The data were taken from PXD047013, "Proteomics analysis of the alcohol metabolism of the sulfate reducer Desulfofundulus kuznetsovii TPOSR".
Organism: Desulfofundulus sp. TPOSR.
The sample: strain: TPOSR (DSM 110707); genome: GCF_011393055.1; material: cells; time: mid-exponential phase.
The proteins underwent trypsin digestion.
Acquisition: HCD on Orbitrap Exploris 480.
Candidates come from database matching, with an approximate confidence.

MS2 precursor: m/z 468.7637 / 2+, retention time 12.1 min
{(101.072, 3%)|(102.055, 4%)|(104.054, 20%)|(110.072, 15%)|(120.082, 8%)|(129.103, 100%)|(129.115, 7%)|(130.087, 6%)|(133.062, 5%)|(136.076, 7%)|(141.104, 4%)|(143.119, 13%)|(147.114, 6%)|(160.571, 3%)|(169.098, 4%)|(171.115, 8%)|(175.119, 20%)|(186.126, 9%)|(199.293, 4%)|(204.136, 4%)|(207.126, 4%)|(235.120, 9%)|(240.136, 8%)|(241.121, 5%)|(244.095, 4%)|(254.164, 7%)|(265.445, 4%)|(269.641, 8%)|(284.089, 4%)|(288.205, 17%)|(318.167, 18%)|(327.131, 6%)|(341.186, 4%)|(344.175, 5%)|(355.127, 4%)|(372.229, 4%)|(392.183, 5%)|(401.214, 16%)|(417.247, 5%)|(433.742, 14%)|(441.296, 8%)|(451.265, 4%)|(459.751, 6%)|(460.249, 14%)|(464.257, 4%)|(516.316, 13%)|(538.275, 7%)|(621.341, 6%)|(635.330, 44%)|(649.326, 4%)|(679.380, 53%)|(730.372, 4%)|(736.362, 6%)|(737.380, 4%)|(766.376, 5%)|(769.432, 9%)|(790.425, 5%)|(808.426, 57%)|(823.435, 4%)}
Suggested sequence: KEYVEIR
Reliability: 99%
Alternatives: n/a
Modifications: none
Precursor mass error: +5.6 ppm
Backbone bonds with an ion: 6 of 6
Termini: one end was not made by the enzyme
Order taken from the database: none
Matched peaks: immonium E = 102.06; immonium R = 129.12; immonium Y = 136.08; y1+ = 175.12; b2-H2O+ = 240.14; b2-NH3+ = 241.12; y2+ = 288.21; int. EYV = 392.18; y3+ = 417.25; p-H2O++ = 459.75; p-NH3++ = 460.25; y4+ = 516.32; b5+ = 649.33; y5+ = 679.38; y6-H2O+ = 790.43; y6+ = 808.43